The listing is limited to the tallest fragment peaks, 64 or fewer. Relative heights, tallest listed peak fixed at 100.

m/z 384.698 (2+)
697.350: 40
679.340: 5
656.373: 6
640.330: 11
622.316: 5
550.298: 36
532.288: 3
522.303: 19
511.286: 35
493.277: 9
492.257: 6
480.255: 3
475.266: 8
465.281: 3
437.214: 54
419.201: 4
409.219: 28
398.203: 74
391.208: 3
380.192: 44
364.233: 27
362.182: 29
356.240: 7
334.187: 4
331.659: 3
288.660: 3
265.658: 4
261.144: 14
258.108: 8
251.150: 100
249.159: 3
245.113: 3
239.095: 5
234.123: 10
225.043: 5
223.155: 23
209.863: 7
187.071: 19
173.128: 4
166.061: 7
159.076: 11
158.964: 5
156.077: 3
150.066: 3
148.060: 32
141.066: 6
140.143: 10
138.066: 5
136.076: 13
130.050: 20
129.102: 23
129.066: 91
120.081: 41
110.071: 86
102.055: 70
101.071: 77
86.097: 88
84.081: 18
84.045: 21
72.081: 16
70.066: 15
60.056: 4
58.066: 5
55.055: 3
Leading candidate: AGELHLE, probability 99%
Molecular formula: C33H53N9O12 | Theoretical neutral mass: 767.3814 Da | Bond coverage: 6 of 6 | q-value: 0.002 | Measured neutral mass: 767.381 Da | Termini: one end was not made by the enzyme
Explained peaks:
imm. E-H2O	84.045
imm. L/I	86.097
a2	101.071
imm. E	102.055
imm. H	110.071
b2	129.066
y1-H2O	130.050
y1	148.060
int GE-CO	159.076
int GE	187.071
int LH-CO	223.155
int LH	251.150
b3	258.108
y2	261.144
int LHL	364.233
y3-H2O	380.192
y3	398.203
int GELH	437.214
y4-H2O	493.277
y4	511.286
y5-H2O	622.316
y5	640.330
y6-H2O	679.340
y6	697.350

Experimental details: The analysed material came from Homo sapiens. Conditions of this sample: strain: HEK 293T cells (expression host); material: purified recombinant Sgk3 protein; extract: GluC digest. Protease used: Glu-C. Run on Q Exactive. Note that fragments of known charge are reported as if singly charged.